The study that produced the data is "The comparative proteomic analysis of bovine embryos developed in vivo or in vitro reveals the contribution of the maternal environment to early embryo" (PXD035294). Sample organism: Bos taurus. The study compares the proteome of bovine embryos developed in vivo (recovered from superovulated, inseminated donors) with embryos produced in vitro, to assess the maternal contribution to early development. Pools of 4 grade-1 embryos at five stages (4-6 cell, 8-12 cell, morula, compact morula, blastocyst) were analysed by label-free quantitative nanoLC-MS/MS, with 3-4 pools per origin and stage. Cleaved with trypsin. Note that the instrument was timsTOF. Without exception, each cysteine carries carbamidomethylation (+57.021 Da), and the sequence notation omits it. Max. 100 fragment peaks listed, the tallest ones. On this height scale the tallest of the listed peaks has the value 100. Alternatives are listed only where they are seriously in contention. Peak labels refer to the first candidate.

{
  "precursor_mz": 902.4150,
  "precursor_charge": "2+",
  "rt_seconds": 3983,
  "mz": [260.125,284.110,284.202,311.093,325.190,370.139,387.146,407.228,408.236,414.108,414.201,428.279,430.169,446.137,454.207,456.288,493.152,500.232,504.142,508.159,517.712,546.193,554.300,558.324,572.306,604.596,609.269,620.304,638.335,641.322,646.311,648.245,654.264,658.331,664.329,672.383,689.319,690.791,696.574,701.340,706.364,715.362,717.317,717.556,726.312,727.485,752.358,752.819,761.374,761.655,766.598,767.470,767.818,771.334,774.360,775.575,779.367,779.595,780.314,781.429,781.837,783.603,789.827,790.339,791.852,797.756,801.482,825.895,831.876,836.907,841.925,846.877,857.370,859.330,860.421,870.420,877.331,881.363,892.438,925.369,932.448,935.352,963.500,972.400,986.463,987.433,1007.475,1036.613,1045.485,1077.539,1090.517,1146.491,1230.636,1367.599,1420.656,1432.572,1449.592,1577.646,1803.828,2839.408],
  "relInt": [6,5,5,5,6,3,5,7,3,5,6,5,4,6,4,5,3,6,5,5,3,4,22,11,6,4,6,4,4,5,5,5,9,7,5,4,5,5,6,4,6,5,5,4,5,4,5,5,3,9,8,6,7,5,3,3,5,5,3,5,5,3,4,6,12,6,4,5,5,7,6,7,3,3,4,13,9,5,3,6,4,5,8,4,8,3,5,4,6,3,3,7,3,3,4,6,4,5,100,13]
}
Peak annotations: 407.228 -> y3, 554.300 -> y4, 701.340 -> y5, 986.463 -> y8, 1146.491 -> y9, 1449.592 -> y12, 1577.646 -> y14, 284.202 -> b3, 456.288 -> b5, 658.331 -> b7, 1432.572 -> y12-NH3, 780.314 -> y14-H2O++, 857.370 -> b9-H2O, 972.400 -> b10-H2O, 870.420 -> parent-CH4SO++, 1803.828 -> parent
Likeliest peptide: IIGATDSCGDLM(+15.99)FLM(+15.99)K
Confidence: 0.90
Alternative assignments: none close
Molecular formula: C76H126N18O26S3
Precursor mass error: -5.4 ppm
Intensity explained: 31%
Order not fixed by the main ion series: D6-S7, G9-L11, L14-K16